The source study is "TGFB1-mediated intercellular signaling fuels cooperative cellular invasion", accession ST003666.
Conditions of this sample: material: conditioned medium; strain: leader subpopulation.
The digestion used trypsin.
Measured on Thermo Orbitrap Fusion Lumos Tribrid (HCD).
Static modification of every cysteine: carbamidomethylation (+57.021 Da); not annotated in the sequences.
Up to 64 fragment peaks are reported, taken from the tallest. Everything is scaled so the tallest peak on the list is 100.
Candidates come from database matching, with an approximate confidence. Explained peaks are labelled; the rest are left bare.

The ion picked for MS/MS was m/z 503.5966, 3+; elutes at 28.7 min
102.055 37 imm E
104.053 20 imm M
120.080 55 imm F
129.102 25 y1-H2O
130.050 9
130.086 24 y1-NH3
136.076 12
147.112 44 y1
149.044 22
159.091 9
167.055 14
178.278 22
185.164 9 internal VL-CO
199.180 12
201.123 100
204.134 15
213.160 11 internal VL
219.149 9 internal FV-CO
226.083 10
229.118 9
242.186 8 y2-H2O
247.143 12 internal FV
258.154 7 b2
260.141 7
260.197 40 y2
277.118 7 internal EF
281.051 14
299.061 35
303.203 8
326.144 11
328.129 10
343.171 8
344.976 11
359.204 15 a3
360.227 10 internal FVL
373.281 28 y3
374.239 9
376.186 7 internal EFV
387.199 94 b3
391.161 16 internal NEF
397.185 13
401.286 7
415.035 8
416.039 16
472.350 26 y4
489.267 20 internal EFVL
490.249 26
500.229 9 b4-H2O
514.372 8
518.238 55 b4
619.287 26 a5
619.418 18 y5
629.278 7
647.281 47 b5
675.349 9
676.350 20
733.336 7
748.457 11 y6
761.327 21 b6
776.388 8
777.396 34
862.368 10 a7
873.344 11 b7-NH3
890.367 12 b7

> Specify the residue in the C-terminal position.
K (lysine).

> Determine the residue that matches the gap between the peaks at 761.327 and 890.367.
Gap of 129.040 observed, consistent with residue mass 129.043 for glutamate (E).

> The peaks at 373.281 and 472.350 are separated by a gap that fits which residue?
Difference 99.069, in line with valine (V) (residue mass 99.068).

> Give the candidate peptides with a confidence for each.
RTEMENEFVLIK (prob. 0.99)

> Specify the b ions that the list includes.
b2, b3, b4, b5, b6 and b7.

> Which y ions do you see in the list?
y1, y2, y3, y4, y5 and y6.

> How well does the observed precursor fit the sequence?
The calculated m/z equals 503.5974; accordingly, the error equals -1.7 ppm.